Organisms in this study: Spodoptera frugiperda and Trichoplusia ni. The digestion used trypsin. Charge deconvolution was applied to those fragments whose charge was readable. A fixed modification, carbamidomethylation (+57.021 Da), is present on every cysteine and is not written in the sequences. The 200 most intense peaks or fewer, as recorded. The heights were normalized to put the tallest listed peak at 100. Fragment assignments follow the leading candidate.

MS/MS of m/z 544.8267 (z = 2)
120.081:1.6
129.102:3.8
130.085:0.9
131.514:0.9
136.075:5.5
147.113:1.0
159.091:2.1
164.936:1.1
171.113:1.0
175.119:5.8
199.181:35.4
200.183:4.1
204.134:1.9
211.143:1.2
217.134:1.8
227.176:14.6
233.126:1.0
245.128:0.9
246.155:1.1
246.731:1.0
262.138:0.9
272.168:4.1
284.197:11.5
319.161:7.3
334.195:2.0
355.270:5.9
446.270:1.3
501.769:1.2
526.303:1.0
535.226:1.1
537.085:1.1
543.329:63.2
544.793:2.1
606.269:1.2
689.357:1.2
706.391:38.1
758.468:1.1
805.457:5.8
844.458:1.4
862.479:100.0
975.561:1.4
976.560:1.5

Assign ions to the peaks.
175.119  y1
246.155  y2
446.270  y4
272.168  y5^2
706.391  y6
805.457  y7
862.479  y8
975.561  y9
227.176  b2
284.197  b3
526.303  y5-NH3
689.357  y6-NH3
199.181  a2
171.113  IG internal
136.075  Imm-Y
200.183  a2+i
976.560  y9+i

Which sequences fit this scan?
LIGVYPSLAR [confident, 99%]

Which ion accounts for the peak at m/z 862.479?
The peak at m/z 862.479 is assigned to y8, which represents the last 8 residues (GVYPSLAR), charge 1+.

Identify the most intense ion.
The peak at m/z 862.479 belongs to y8, i.e. the last 8 residues (GVYPSLAR), charge 1+.

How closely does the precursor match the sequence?
Computed m/z 544.8268, giving -0.1 ppm error.

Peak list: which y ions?
y1, y2, y4, y5, y6, y7, y8 and y9.